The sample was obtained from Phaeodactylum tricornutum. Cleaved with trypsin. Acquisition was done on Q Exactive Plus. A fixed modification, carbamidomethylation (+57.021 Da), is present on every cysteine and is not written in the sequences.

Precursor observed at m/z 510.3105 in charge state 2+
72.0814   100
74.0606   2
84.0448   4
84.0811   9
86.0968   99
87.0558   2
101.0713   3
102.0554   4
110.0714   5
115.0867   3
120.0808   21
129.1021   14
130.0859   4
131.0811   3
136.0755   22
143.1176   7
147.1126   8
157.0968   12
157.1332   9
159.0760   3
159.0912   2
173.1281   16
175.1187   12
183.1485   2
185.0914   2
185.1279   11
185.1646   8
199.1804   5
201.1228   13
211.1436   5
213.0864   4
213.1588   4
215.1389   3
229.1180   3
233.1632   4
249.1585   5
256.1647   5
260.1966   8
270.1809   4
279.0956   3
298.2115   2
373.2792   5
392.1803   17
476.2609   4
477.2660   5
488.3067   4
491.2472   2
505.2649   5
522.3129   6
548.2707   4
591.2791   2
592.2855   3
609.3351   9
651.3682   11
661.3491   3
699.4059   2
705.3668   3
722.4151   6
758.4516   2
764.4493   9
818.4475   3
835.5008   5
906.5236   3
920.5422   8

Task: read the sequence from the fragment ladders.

The precursor appears at m/z 510.3105 with charge 2+; its neutral mass is 1018.606 Da.

Here is the y series, read from the C-terminus and starting from water plus a proton (19.018):
y1 147.1126: +128.0948 = K
y2 260.1966: +113.0840 = L/I
y3 373.2792: +113.0826 = L/I
y4 488.3067: +115.0275 = D
y5 651.3682: +163.0615 = Y
y6 764.4493: +113.0811 = L/I
y(n) 920.5422: +156.0929 = a gap that could be R, or G + V
From the last y ion to the intact peptide (MH+): 99.07 = V

From a start of one proton (1.007), the b ions read from the N-terminal end:
b(n) 157.0968: +156.0895 = a gap that could be R, or G + V
b(n) 256.1647: +99.0679 = V

Between the cleavages of b 157.0968 and y 920.5422, by the precursor mass: 57.02 = G

Calculated mass 1018.606 Da; matched peptide VGVIYDILK. Telling L from I takes more than these masses.

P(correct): 99%
Fragment matches: 72.0814 is V immonium; 84.0811 is K-NH3 immonium; 86.0968 is L/I immonium; 129.1021 is a2; 130.0859 is y1-NH3; 136.0755 is Y immonium; 147.1126 is y1; 157.0968 is b2; 185.1646 is int VI-CO; 201.1228 is int DI-CO; 213.1588 is int VI; 229.1180 is int DI; 256.1647 is b3; 260.1966 is y2; 270.1809 is int GVI; 279.0956 is int YD; 373.2792 is y3; 392.1803 is int IYD; 488.3067 is y4; 491.2472 is int VIYD; 505.2649 is int IYDI; 651.3682 is y5; 764.4493 is y6; 920.5422 is y8